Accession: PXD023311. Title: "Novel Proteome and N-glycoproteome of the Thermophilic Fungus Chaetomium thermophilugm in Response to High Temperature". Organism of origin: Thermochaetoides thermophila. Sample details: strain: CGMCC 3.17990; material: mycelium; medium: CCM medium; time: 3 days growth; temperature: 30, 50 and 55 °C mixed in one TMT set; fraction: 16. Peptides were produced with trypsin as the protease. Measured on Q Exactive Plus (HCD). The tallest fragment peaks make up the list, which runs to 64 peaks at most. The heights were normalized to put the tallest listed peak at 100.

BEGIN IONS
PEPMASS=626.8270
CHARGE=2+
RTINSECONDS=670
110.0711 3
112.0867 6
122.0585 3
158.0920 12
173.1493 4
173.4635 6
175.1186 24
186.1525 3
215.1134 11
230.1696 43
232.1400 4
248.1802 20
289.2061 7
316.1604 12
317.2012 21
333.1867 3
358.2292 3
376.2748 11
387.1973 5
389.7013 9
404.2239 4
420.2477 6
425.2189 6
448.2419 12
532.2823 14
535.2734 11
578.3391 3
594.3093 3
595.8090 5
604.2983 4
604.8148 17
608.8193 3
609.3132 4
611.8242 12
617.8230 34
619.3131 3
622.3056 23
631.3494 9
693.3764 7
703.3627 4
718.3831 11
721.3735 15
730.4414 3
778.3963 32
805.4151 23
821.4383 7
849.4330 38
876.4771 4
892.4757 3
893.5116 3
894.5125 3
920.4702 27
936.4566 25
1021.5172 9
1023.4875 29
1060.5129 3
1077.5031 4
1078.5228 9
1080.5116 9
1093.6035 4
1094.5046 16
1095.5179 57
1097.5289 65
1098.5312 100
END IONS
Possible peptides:
- (tmt)-SMSSVGAATGR	99%
PTMs: a TMT 6/10/11-plex tag on the N-terminus; Elemental formula: C47[13C]4H90N15[15N]O18S; Calculated monoisotopic mass: 1251.6444 Da; Precursor mass error: -4.0 ppm; Matched intensity: 52%; Backbone bonds with an ion: 10 of 10; From protein: Replication protein A subunit (CTHT_0051760, G0SDH1); Measured neutral mass: 1251.639 Da; Order not shown by the fragments: none
Fragment ions: 175.12 = y(1); 232.14 = y(2); 333.19 = y(3); 404.22 = y(4); 532.28 = y(6); 631.35 = y(7); 718.38 = y(8); 805.42 = y(9); 936.46 = y(10); 317.20 = b(1); 448.24 = b(2); 535.27 = b(3); 622.31 = b(4); 721.37 = b(5); 778.40 = b(6); 849.43 = b(7); 920.47 = b(8); 1021.52 = b(9); 158.09 = y(1)-NH3; 215.11 = y(2)-NH3; 316.16 = y(3)-NH3; 387.20 = y(4)-NH3; 604.30 = b(4)-H2O; 703.36 = b(5)-H2O; 289.21 = a(1); 420.25 = a(2); 594.31 = a(4); 693.38 = a(5); 821.44 = a(7); 892.48 = a(8); 617.82 = precursor-H2O²⁺; 112.09 = R-NH3 immonium; 230.17 = cleaved tag